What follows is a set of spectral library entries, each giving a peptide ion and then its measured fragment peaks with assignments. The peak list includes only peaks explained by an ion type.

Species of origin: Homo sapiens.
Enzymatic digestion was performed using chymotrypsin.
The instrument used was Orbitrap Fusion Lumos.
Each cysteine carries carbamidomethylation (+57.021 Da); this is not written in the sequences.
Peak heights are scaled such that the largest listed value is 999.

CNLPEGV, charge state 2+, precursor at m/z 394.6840
102.054 / 135 imm. E
118.086 / 447 y1
157.097 / 69 y2-H2O
175.107 / 441 y2
258.054 / 82 b2-NH3
275.081 / 999 b2
360.166 / 127 a3
388.163 / 614 b3
485.214 / 80 b4
Confidence: probable, 95%

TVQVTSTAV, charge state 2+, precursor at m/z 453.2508
101.070 / 170 imm. Q
118.086 / 999 y1
145.096 / 51 int(TA-CO)
173.092 / 103 int(TA)
173.128 / 864 a2
189.123 / 432 y2
200.138 / 118 int(VQ-CO)
201.123 / 293 b2
228.134 / 279 int(VQ)
311.171 / 76 b3-H2O
329.182 / 589 b3
410.241 / 127 b4-H2O
428.252 / 285 b4
511.291 / 169 b5-H2O
529.297 / 252 b5
598.323 / 102 b6-H2O
699.365 / 150 b7-H2O
Confidence: confident, 99%

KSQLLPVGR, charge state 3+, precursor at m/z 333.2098
112.086 / 21 imm. R-NH3
158.092 / 50 y1-NH3
169.133 / 240 int(PV-CO)
175.118 / 166 y1
197.128 / 109 int(PV)
198.123 / 31 b2-H2O
214.153 / 23 int(QL-CO)
214.634 / 201 y4++
215.112 / 59 y2-NH3
216.096 / 101 int(SQ)
216.133 / 40 b2
232.141 / 161 y2
242.149 / 64 int(QL)
271.174 / 24 y5++
314.182 / 64 y3-NH3
326.181 / 61 b3-H2O
327.166 / 45 b3-NH3
329.180 / 114 int(SQL)
331.208 / 310 y3
344.193 / 151 b3
410.252 / 109 y4-H2O
411.233 / 115 y4-NH3
428.261 / 999 y4
439.264 / 82 b4-H2O
440.246 / 61 b4-NH3
457.277 / 275 b4
Confidence: confident, 99%

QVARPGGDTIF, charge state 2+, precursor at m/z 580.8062
120.081 / 486 imm. F
166.086 / 751 y1
187.143 / 153 int(TI-CO)
200.138 / 208 a2
215.137 / 111 int(TI)
432.720 / 590 b9-H2O++
433.214 / 148 b9-NH3++
438.243 / 214 b4-NH3
441.726 / 124 b9++
455.269 / 135 b4
489.261 / 237 b10-H2O++
552.328 / 162 b5
571.806 / 435 parent-H2O++
764.368 / 269 b8-NH3
781.386 / 247 b8
864.424 / 378 b9-H2O
865.417 / 486 b9-NH3
882.449 / 999 b9
933.485 / 524 y9
978.493 / 206 b10-NH3
995.508 / 313 b10
Confidence: confident, 99%

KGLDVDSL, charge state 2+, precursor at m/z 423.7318
132.102 / 999 y1
201.123 / 144 y2-H2O
215.102 / 88 int(DV)
219.133 / 721 y2
229.117 / 95 int(LD)
286.138 / 117 int(GLD)
299.207 / 190 b3
316.150 / 112 y3-H2O
396.224 / 156 b4-H2O
414.234 / 443 b4
485.305 / 238 a5
513.302 / 590 b5
610.322 / 71 b6-H2O
628.329 / 822 b6
687.369 / 104 a7
697.349 / 370 b7-H2O
715.362 / 508 b7
Confidence: probable, 95%